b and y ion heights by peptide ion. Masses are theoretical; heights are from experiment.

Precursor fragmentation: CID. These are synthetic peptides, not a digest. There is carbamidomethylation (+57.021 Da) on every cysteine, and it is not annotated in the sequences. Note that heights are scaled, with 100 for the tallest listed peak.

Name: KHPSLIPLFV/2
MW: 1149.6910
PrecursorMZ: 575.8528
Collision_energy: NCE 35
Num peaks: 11
265.155 14 y2
266.161 6 b2
443.779 5 b8^2+
475.292 52 y4
517.313 100 b9^2+
563.330 5 b5
588.376 5 y5
676.414 63 b6
885.544 14 y8
886.551 30 b8
1033.619 3 b9

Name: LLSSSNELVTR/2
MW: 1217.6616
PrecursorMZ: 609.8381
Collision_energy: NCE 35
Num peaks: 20
227.175 17 b2
276.167 11 y2
314.207 7 b3
375.235 12 y3
401.239 3 b4
409.722 2 y7^2+
453.238 2 y8^2+
488.319 22 y4
496.754 56 y9^2+
553.296 15 y10^2+
602.314 5 b6
617.362 7 y5
731.405 18 y6
818.437 24 y7
844.441 6 b8
905.469 20 y8
943.509 7 b9
992.501 100 y9
1044.557 2 b10
1105.585 2 y10

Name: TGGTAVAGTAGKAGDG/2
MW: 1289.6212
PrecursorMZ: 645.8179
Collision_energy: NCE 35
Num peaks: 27
248.088 1 y3
317.146 2 b4
319.125 6 y4
388.183 7 b5
447.220 10 y5
452.230 2 y11^2+
486.759 5 b12^2+
487.251 26 b6
504.241 43 y6
522.278 12 b13^2+
550.788 5 b14^2+
558.288 21 b7
566.783 2 y14^2+
575.278 26 y7
608.302 67 b15^2+
615.310 7 b8
676.326 16 y8
716.357 8 b9
733.348 80 y9
787.394 16 b10
804.385 100 y10
844.416 5 b11
903.453 30 y11
972.511 17 b12
974.490 12 y12
1043.548 12 b13
1100.569 5 b14

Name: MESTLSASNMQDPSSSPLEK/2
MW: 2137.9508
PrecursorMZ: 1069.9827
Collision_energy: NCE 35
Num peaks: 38
449.170 2 b4
486.292 24 y4
544.267 3 y10^2+
562.254 2 b5
573.324 9 y5
609.787 2 y11^2+
660.356 6 y6
666.809 2 y12^2+
710.325 79 y13^2+
720.323 3 b7
745.843 2 y14^2+
747.388 3 y7
789.359 4 y15^2+
807.355 4 b8
844.441 90 y8
845.901 31 y16^2+
896.425 7 y17^2+
921.398 14 b9
939.941 4 y18^2+
959.468 33 y9
1004.462 3 y19^2+
1052.439 52 b10
1087.527 10 y10
1180.497 5 b11
1218.567 29 y11
1295.524 100 b12
1332.610 12 y12
1392.577 2 b13
1419.642 22 y13
1479.609 3 b14
1490.679 9 y14
1566.641 4 b15
1577.711 24 y15
1653.673 32 b16
1690.795 3 y16
1750.726 2 b17
1863.810 2 b18
1992.853 2 b19

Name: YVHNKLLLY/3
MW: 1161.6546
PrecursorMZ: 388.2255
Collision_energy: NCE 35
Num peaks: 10
182.081 24 y1
295.165 4 y2
378.214 2 b6^2+
400.198 2 b3
434.756 10 b7^2+
450.769 5 y7^2+
491.298 100 b8^2+
500.303 13 y8^2+
755.420 2 b6
868.504 2 b7

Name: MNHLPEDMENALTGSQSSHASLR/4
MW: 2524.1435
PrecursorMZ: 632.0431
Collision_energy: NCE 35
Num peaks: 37
383.150 1 b3
415.218 2 y12^3+
419.182 2 b7^2+
438.897 4 y13^3+
443.230 1 y8^2+
446.272 3 y4
476.911 3 y14^3+
484.702 6 b8^2+
486.746 8 y9^2+
496.234 4 b4
515.257 57 y10^2+
519.925 3 y15^3+
549.223 12 b9^2+
563.606 3 y16^3+
565.781 100 y11^2+
583.331 2 y5
601.948 3 y17^3+
606.245 12 b10^2+
622.323 75 y12^2+
641.763 15 b11^2+
657.842 20 y13^2+
677.313 7 y19^3+
693.967 1 b19^3+
698.305 26 b12^2+
714.863 32 y14^2+
722.329 2 b6
748.829 18 b13^2+
757.395 2 y7
760.694 2 y21^3+
777.340 3 b14^2+
779.384 10 y15^2+
837.356 5 b7
844.905 2 y16^2+
902.418 2 y17^2+
966.939 2 y18^2+
968.396 3 b8
1097.439 3 b9

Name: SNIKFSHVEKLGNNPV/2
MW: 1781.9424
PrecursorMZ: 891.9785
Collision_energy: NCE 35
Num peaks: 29
315.166 3 b3
329.182 2 y3
443.261 2 b4
485.272 1 y9^2+
500.246 3 y5
590.330 10 b5
613.330 5 y6
642.359 7 b11^2+
677.362 6 b6
727.891 10 b13^2+
734.899 18 y13^2+
741.425 21 y7
784.913 100 b14^2+
791.441 9 y14^2+
814.421 13 b7
833.439 12 b15^2+
848.462 6 y15^2+
870.468 16 y8
913.489 22 b8
969.536 12 y9
1042.532 19 b9
1106.595 13 y10
1170.627 13 b10
1193.627 22 y11
1283.711 14 b11
1340.732 25 b12
1454.775 6 b13
1468.791 2 y13
1568.818 8 b14